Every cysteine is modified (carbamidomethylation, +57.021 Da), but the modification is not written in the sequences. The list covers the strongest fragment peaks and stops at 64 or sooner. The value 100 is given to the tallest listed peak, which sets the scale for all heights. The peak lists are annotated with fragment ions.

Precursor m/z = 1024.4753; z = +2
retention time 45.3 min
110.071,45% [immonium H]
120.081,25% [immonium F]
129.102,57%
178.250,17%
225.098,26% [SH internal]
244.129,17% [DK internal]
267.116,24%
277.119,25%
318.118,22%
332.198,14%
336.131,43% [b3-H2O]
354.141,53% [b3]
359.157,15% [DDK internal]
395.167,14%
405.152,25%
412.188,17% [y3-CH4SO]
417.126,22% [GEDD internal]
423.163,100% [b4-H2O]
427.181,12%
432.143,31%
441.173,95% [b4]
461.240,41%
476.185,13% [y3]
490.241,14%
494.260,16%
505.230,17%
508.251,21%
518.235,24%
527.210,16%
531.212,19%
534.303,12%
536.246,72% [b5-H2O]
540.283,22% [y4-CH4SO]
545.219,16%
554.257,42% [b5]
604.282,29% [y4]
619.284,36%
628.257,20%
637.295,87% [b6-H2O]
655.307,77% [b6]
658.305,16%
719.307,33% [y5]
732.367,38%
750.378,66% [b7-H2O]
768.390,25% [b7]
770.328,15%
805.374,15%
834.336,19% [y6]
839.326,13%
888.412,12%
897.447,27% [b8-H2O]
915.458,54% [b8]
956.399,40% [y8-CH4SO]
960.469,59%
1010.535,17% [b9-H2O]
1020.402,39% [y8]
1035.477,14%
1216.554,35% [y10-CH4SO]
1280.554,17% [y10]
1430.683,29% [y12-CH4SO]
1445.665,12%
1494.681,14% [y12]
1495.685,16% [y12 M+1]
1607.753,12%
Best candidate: ESHSITIFIGEDDKM[Oxidation]FY - probable, 90%
Chemical formula: C92H134N20O31S
Error: +5.7 ppm
Matched intensity: 64%
Precursor neutral mass: 2046.936 Da
Peptide ends: one end was not made by the enzyme

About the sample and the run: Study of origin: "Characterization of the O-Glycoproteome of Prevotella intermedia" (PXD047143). Species sampled: Prevotella intermedia ATCC 25611 = DSM 20706. The sample: strain: ATCC 25611. Enzyme: trypsin. MS used: Orbitrap Fusion Lumos.